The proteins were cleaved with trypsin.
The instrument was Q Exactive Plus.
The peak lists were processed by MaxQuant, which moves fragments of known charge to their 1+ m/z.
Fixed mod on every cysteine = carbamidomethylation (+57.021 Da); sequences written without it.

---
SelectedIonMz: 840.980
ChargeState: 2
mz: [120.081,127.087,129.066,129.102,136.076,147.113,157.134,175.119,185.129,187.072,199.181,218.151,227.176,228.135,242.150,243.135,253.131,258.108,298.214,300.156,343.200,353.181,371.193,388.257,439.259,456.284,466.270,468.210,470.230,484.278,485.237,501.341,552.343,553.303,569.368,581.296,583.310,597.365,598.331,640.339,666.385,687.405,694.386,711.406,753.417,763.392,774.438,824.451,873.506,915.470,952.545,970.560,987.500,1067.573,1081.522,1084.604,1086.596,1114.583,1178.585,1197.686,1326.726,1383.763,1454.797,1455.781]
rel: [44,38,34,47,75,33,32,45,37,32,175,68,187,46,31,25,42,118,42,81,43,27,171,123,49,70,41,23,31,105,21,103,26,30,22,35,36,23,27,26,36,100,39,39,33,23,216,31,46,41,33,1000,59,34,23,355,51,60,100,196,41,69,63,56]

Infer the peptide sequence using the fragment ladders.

Since the precursor at m/z 840.980 has charge 2+, its neutral mass is 1679.945 Da.

y series, read from the C-terminus, beginning at water plus a proton (19.018):
y1 147.113: +128.095 = K
y2 218.151: +71.038 = A
y4 388.257: +170.106 = a gap, perhaps A + V, or G + L/I
y5 501.341: +113.084 = L/I
y? 687.405: +186.064 = a gap, perhaps W, or A + D, or E + G
y? 774.438: +87.033 = S
y? 873.506: +99.068 = V
y? 970.560: +97.054 = P
y? 1084.604: +114.044 = N
y? 1197.686: +113.082 = L/I
y? 1326.726: +129.040 = E
y? 1383.763: +57.037 = G
y? 1454.797: +71.034 = A
Subtract the last y ion from the whole peptide (MH+): 226.16 = maybe L/I + L/I

Stepping through the b ions from the N-terminus, beginning from a proton (1.007):
b2 227.176: +226.169 = maybe L/I + L/I
b3 298.214: +71.038 = A
b? 484.278: +186.064 = a gap, perhaps W, or A + D, or E + G
b? 597.365: +113.087 = L/I
b? 711.406: +114.041 = N

These steps get as far as <226.169>AGELNPVS<186.064>L<170.106>AK, leaving the gaps open. L is written for L/I.

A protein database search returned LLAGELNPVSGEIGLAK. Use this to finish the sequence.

- LL: calculated 226.168, observed 226.169
- GE: calculated 186.064, observed 186.064
- GL: calculated 170.106, observed 170.106
Its calculated mass is 1679.946 Da, and the precursor gives 1679.945.

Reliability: 0.99
Identified fragments:
- 129.066: internal AG
- 129.102: y1-H2O
- 147.113: y1
- 157.134: internal LA-CO
- 185.129: internal LA
- 187.072: internal GE
- 199.181: a2
- 218.151: y2
- 227.176: b2
- 228.135: internal LN
- 242.150: internal LAG
- 243.135: internal EL
- 258.108: internal AGE
- 298.214: b3
- 300.156: internal GEL
- 371.193: internal LAGE
- 388.257: y4
- 456.284: a5
- 466.270: b5-H2O
- 470.230: internal PVSGE
- 484.278: b5
- 501.341: y5
- 569.368: a6
- 583.310: internal PVSGEI
- 597.365: b6
- 687.405: y7
- 694.386: b7-NH3
- 711.406: b7
- 774.438: y8
- 873.506: y9
- 952.545: y10-H2O
- 970.560: y10
- 1067.573: y11-NH3
- 1084.604: y11
- 1197.686: y12
- 1326.726: y13
- 1383.763: y14
- 1454.797: y15